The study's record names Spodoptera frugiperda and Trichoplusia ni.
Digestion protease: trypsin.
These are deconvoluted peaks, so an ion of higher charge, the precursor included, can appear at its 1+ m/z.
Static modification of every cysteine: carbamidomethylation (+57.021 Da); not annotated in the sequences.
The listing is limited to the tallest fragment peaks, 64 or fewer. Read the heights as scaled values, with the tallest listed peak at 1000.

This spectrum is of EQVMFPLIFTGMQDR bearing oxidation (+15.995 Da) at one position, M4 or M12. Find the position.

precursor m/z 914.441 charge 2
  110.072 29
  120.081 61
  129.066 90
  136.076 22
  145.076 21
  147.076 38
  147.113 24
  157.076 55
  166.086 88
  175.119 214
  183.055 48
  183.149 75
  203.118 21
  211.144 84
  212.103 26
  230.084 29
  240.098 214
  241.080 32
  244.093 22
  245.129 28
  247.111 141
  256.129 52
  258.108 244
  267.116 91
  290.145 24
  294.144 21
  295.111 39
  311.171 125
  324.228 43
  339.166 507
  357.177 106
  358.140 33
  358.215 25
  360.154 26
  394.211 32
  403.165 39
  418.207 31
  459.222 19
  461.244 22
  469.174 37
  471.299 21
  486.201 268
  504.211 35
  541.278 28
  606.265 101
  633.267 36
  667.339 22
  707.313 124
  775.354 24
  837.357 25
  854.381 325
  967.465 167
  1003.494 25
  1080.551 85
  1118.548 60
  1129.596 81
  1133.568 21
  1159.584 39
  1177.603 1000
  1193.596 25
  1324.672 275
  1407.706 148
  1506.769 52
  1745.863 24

Localization to M4 is in line with y7 at 854.381, y10 at 1177.603 and y11 at 1324.672; localization to M12 is not. The modified site is M4, giving EQVM(ox)FPLIFTGMQDR.

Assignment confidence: 99%
Labelled peaks:
- 120.081: imm(F)
- 175.119: y1
- 183.149: internal PL-CO
- 211.144: internal PL
- 240.098: b2-H2O
- 241.080: b2-NH3
- 244.093: internal QD
- 245.129: internal FP
- 247.111: internal VM(ox)
- 258.108: b2
- 267.116: internal M(ox)F-CO
- 290.145: y2
- 295.111: internal M(ox)F
- 324.228: internal PLI
- 339.166: b3-H2O
- 357.177: b3
- 358.215: internal FPL
- 418.207: y3
- 471.299: internal FPLI
- 486.201: b4-H2O
- 504.211: b4
- 606.265: y5
- 633.267: b5-H2O
- 707.313: y6
- 837.357: y7-NH3
- 854.381: y7
- 967.465: y8
- 1080.551: y9
- 1159.584: y10-H2O
- 1177.603: y10
- 1324.672: y11
- 1407.706: y12-CH4SO
- 1506.769: y13-CH4SO